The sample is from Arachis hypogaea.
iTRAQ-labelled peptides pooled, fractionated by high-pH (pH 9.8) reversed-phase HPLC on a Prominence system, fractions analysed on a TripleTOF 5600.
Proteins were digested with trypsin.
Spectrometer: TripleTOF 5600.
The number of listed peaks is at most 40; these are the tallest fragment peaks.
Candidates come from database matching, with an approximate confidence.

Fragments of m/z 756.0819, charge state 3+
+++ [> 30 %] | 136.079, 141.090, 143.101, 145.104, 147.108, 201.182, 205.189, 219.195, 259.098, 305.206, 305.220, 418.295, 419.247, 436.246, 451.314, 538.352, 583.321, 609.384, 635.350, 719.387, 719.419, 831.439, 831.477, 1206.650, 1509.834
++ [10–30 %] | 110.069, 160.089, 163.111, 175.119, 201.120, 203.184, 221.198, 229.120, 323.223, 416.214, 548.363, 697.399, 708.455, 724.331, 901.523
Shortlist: {"[iTRAQ8plex]-LWDLSNNQPSVVASK[iTRAQ8plex]": 0.90}
Modified residues: an iTRAQ 8-plex tag on the N-terminus and an iTRAQ 8-plex tag on K15
Intensity explained: 17%
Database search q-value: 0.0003
Neutral mass: 2265.224 Da
Order not fixed by the main ion series: W2-V11
Peak labels: 418.295 is b1+, 451.314 is y1+, 609.384 is y3+, 538.352 is y2+, 708.455 is y4+